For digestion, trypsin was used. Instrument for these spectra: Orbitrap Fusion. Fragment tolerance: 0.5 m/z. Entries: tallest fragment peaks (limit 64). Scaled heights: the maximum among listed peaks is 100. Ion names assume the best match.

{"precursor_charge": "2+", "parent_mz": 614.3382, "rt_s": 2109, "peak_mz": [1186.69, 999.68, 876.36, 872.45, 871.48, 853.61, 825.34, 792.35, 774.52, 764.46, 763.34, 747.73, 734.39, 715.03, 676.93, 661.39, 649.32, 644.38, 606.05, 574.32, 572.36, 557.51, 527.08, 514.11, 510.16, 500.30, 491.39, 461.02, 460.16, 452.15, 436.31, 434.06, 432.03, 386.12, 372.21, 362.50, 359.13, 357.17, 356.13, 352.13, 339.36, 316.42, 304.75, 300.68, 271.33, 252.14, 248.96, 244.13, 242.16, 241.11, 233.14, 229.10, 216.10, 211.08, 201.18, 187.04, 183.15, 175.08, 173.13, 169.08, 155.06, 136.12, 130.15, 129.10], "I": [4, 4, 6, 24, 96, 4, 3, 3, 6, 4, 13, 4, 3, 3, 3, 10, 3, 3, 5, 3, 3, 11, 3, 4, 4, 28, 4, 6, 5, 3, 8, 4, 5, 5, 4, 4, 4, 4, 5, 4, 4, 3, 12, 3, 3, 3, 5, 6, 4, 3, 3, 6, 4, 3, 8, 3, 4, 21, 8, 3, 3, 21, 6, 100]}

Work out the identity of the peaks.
{"y8": 871.48, "y9(2+)": 500.30, "y8 M+1": 872.45, "y1": 175.08, "y6": 661.39, "a2": 201.18, "b4-H2O": 436.31, "y7": 774.52, "b2": 229.10, "y3-H2O": 386.12, "b3-H2O": 339.36, "y9": 999.68, "b3": 357.17, "b2-H2O": 211.08, "y5": 574.32, "y6-NH3": 644.38}

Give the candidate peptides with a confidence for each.
DLKPLSAVNDR
Confidence in the match: 99%

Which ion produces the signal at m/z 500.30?
m/z 500.30: y9(2+), the last 9 residues (KPLSAVNDR), charge 2+.

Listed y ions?
y1, y5, y6, y7, y8 and y9.

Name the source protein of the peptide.
Diol/glycerol dehydratase large subunit domain-containing protein (MSMEI_1510, I7FGK5), residues 523 to 533.